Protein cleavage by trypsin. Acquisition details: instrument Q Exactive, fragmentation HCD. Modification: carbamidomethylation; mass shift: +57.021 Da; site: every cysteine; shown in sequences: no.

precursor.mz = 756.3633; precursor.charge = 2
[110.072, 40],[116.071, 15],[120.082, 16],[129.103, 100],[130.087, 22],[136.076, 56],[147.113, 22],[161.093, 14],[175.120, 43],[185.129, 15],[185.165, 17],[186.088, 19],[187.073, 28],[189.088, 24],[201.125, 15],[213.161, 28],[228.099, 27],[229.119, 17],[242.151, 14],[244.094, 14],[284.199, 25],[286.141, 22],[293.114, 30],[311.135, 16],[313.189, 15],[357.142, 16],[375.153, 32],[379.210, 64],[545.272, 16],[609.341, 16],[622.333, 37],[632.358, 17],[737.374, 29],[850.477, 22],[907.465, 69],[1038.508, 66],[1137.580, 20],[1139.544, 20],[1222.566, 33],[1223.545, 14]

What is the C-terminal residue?
R = arginine.

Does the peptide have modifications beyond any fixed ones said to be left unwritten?
Negative.

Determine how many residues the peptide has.
Length: 14 residues.

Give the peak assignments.
y1 +R (175.120), y3 +FG (379.210), y5 +KD (622.333), y8 +GLD (907.465), y9 +M (1038.508), y10 +V (1137.580), b2 +ST (189.088), b4 +GE (375.153), b3-H2O (228.099), b4-H2O (357.142), a2 (161.093), int(GEV) (286.141), imm. F (120.082)

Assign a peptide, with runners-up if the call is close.
STGEVMGLDKDFGR
Match probability: 90%
Close rivals: STGEVMGIDKDFGR, probability 10%